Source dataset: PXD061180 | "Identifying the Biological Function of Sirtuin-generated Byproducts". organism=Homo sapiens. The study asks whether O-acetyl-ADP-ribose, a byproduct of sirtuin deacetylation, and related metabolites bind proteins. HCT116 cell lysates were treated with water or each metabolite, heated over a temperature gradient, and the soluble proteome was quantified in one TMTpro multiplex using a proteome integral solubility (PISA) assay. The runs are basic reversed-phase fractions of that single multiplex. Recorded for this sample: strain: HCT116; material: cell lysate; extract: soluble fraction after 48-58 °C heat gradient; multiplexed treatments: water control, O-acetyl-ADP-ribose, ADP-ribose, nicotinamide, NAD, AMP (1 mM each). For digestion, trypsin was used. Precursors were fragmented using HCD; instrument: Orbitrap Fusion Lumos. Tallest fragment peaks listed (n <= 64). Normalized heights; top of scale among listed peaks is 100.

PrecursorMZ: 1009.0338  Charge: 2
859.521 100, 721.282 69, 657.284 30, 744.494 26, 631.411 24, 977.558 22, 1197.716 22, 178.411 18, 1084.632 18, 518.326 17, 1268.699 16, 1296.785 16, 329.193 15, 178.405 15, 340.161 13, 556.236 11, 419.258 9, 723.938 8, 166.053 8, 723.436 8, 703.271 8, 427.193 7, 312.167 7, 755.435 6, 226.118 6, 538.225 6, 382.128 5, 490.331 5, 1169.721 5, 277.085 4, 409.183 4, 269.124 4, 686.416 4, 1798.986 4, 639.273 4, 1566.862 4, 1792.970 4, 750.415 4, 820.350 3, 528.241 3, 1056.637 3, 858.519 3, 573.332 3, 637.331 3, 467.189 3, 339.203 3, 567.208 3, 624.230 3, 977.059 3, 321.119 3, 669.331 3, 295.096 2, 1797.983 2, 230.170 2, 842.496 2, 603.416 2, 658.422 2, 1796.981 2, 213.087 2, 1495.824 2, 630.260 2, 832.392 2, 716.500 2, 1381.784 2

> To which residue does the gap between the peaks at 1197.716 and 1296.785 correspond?
A gap of 99.069 fits valine (V), residue mass 99.068.

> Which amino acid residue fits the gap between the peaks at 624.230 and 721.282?
The two peaks differ by 97.052; this matches proline (P), residue mass 97.053.

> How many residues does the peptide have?
Its length is 17 residues.

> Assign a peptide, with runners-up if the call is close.
(+304.21)-NVLLDPQLVPGGGASEM(+15.99)
Match confidence: 0.99

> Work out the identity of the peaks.
166.053 (y1); 213.087 (int. DP); 226.118 (int. PQ); 269.124 (int. PGGG); 277.085 (y2-H2O); 295.096 (y2); 339.203 (int. PQL); 340.161 (int. PGGGA); 382.128 (y3); 419.258 (b1); 427.193 (int. PGGGAS); 490.331 (a2); 518.326 (b2); 567.208 (y6); 603.416 (a3); 624.230 (y7); 631.411 (b3); 657.284 (y8-CH4SO); 703.271 (y8-H2O); 716.500 (a4); 721.282 (y8); 744.494 (b4); 820.350 (y9); 842.496 (b5-NH3); 859.521 (b5); 1056.637 (a7); 1084.632 (b7); 1169.721 (a8); 1197.716 (b8); 1296.785 (b9)

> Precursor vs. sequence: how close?
We calculate m/z 1009.0334, so the error is +0.4 ppm.

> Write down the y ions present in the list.
y1, y2, y3, y6, y7, y8 and y9.